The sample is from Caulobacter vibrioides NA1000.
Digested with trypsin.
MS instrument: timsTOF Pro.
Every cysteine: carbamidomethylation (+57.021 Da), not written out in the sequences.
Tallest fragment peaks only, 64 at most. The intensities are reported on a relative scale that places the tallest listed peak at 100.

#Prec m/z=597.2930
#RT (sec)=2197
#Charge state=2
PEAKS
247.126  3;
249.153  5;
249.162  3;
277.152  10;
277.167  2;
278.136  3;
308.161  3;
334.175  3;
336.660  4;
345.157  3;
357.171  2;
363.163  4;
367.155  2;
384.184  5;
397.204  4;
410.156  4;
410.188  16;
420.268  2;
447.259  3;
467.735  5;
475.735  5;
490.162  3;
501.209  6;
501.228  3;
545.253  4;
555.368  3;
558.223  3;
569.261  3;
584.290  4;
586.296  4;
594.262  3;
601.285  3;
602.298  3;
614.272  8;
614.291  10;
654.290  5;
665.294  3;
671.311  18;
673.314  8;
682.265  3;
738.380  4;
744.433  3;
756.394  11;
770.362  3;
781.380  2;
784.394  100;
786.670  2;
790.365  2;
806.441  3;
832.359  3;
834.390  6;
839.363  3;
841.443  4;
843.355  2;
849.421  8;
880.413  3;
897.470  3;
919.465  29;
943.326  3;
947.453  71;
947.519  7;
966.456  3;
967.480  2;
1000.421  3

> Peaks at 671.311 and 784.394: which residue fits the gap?
The distance between the peaks is 113.083, which fits the residue mass of leucine or isoleucine (L/I), 113.084.

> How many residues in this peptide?
The peptide is 10 residues long.

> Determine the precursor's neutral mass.
1192.571 Da, calculated as (m/z − 1.00728) × 2.

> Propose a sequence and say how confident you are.
DRDNIGLYLD [very high]

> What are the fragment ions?
247.126 (y2) | 410.188 (y3) | 501.209 (b4) | 614.291 (b5) | 671.311 (b6) | 784.394 (b7) | 947.453 (b8) | 654.290 (b6-NH3) | 384.184 (b7-NH3(2+)) | 586.296 (a5) | 919.465 (a8) | 334.175 (GLY internal) | 447.259 (IGLY internal)

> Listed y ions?
y2 and y3.

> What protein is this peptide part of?
TonB-dependent outer membrane receptor (CCNA_01738, A0A0H3C848), residues 452 to 461.

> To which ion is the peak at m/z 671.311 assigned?
It is b6 at m/z 671.311: the first 6 residues (DRDNIG), charge 1+.

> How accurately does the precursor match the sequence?
Taking 597.2935 as the calculated m/z, the error equals -0.8 ppm.